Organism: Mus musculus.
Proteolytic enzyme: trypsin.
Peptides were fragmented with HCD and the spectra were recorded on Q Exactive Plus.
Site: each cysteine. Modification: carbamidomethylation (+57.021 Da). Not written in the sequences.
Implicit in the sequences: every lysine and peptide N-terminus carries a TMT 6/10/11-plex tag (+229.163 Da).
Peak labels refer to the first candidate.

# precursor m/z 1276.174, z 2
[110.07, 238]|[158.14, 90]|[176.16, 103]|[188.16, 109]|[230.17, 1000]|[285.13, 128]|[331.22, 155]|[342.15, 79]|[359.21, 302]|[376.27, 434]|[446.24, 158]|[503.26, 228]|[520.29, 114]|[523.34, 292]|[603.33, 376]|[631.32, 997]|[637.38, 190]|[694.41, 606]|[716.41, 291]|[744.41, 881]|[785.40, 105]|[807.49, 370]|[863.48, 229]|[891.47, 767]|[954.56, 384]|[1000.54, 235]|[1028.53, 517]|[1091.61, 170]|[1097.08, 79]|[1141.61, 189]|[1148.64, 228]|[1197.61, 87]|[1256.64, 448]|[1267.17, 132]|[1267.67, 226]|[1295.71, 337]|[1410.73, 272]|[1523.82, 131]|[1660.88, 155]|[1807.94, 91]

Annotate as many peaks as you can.
- y1 +K, 376.27
- y2 +F, 523.34
- y3 +N, 637.38
- y4 +G, 694.41
- y5 +L, 807.49
- y6 +F, 954.56
- y7 +H, 1091.61
- y8 +G, 1148.64
- y9 +F, 1295.71
- y10 +D, 1410.73
- y11 +I, 1523.82
- y12 +H, 1660.88
- y13 +F, 1807.94
- y17^2+, 1097.08
- b1 +E, 359.21
- b2 +S, 446.24
- b3 +G, 503.26
- b4 +Q, 631.32
- b5 +L, 744.41
- b6 +F, 891.47
- b7 +H, 1028.53
- b8 +I, 1141.61
- b9 +D, 1256.64
- a1, 331.22
- a4, 603.33
- a5, 716.41
- a6, 863.48
- a7, 1000.54
- prec-H2O^2+, 1267.17
- prec-NH3^2+, 1267.67
- FH internal, 285.13
- FGH internal, 342.15
- immonium H, 110.07
- intact tag, 230.17

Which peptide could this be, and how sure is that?
ESGQLFHIDFGHFLGNFK 0.99

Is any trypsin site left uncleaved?
Missed sites: 0.

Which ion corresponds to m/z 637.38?
Peak at m/z 637.38, assigned y3: the last 3 residues (NFK), charge 1+.

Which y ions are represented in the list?
y1, y2, y3, y4, y5, y6, y7, y8, y9, y10, y11, y12, y13 and y17.

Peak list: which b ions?
b1, b2, b3, b4, b5, b6, b7, b8 and b9.